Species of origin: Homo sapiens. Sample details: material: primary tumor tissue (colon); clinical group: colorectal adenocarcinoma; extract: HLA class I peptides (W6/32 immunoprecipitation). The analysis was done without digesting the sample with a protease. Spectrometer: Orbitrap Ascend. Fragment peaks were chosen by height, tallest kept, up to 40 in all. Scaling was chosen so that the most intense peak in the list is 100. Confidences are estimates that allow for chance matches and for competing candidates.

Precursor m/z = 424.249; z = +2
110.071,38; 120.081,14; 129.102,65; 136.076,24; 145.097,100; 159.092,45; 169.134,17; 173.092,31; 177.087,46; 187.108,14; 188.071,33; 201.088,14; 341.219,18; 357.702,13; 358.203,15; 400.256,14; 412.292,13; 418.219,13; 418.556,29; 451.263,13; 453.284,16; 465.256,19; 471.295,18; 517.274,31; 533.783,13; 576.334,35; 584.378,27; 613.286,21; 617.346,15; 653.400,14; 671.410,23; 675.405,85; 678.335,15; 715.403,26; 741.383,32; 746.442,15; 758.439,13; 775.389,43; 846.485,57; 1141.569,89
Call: TAVKAISSA, very strong
Modified residues: none | Elemental formula: C36H66N10O13 | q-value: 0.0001 | Protein match: Fructose-1,6-bisphosphatase 1 (FBP1, P09467) | Position in protein: 40-48 | Taxon: Homo sapiens | Residues the ladder does not order: none
Fragment matches:
* 145.097 = a2
* 173.092 = b2
* 177.087 = y2
* 400.256 = b4
* 412.292 = internal-VKAI
* 453.284 = b5-H2O
* 471.295 = b5
* 576.334 = y6
* 584.378 = b6
* 653.400 = b7-H2O
* 671.410 = b7
* 675.405 = y7
* 746.442 = y8
* 758.439 = b8